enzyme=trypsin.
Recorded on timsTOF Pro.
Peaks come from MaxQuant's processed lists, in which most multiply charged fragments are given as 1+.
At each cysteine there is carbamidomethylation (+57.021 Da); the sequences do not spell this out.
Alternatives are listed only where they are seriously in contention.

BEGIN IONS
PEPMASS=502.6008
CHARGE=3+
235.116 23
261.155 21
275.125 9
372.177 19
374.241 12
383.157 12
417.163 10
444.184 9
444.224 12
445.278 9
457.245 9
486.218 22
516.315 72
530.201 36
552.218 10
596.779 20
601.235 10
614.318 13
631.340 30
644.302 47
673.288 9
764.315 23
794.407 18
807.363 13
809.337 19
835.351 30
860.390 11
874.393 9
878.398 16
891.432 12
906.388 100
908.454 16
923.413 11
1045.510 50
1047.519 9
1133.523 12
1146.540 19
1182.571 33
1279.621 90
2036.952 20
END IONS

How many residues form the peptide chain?
13 residues in total.

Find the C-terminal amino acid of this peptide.
K, lysine.

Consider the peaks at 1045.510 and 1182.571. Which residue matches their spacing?
A difference of 137.061 is observed; it matches histidine (H), residue mass 137.059.

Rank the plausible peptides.
IIPHHNYN(deam)AAINK
Reliability: 99%

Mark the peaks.
1279.62: y11; 516.32: y5; 1045.51: y9; 530.20: int. HNYN(deam); 1182.57: y10; 631.34: y6; 764.32: int. PHHNYN(deam); 486.22: int. PHHN; 261.16: y2; 372.18: int. PHH; 794.41: y7; 908.45: y8; 614.32: y6-17; 374.24: y3; 445.28: y4; 275.13: int. HH